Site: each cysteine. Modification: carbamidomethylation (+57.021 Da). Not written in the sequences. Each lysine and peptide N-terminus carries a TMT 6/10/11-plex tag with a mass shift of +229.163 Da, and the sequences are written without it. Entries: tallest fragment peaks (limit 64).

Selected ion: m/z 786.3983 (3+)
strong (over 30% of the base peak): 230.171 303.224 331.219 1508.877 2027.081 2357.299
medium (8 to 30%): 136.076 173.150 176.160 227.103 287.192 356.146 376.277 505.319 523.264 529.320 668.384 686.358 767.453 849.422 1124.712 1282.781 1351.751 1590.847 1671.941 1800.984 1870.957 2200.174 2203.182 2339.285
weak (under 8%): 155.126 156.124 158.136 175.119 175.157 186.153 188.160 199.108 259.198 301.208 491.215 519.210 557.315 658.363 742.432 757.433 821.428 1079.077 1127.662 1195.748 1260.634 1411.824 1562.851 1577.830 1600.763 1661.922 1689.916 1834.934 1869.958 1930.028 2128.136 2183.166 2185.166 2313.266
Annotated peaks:
230.171	intact tag
523.264	y4+
529.320	b3+
136.076	imm. Y
175.119	y1+
1834.934	b13+
757.433	b5+
1600.763	y12+
301.208	b1+
1577.830	b10+
Candidates, best first:
#1 ALDLDSSCKEAADGYQR (0.90)
Monoisotopic mass: 2356.1735 Da | Mass error: -0.2 ppm | Intensity explained: 18% | Backbone bonds with an ion: 6 of 16 | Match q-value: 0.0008 | From protein: Stress-induced-phosphoprotein 1 (STIP1, P31948) | Position in protein: 454-470

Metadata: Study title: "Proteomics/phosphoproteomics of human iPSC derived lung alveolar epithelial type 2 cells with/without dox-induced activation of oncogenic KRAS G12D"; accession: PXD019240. This sample is of Homo sapiens origin. Sample conditions: strain: iPSC line with NKX2-1 GFP and SFTPC tdTomato reporters; material: iPSC-derived alveolar epithelial type 2 cells; genotype: doxycycline-inducible KRAS G12D in AAVS1; extract: whole proteome; tmt mix: doxycycline vs vehicle. Peptides were generated by digestion with trypsin. Recorded on Q Exactive HF-X. Note that fragments of known charge are reported as if singly charged.